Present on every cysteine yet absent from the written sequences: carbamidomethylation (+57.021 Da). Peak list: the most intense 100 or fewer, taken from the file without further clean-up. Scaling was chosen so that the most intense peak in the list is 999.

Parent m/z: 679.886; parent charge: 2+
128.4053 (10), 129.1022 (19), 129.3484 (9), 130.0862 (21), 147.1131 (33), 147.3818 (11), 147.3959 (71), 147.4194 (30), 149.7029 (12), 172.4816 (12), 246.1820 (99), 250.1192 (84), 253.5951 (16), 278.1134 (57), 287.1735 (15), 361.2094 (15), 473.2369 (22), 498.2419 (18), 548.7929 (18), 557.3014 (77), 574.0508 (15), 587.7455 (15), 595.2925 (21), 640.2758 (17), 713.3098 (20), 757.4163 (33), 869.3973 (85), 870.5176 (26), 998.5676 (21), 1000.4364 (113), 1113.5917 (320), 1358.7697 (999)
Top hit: RKLETELQDVK (99%)
Molecular formula: C58H103N17O20
Monoisotopic mass: 1357.7565 Da
Explained intensity: 71%
Annotation: 129.10 y(1)-H2O, 130.09 y(1)-NH3, 147.11 y(1), 246.18 y(2), 361.21 y(3), 548.79 b(9)-NH3(2+), 557.30 b(9)(2+), 757.42 b(6), 998.57 b(8), 1113.59 b(9), 1358.77 precursor

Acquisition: Species in the dataset: Spodoptera frugiperda and Trichoplusia ni. Recorded for this sample: strain: High Five; material: cells; extract: tryptic peptides, high pH reversed-phase prefractionated; method: MaxQuant Andromeda peak list, HCD FTMS. The proteins were cleaved with trypsin. Fragment peaks have been charge-reduced to 1+ wherever their charge could be determined.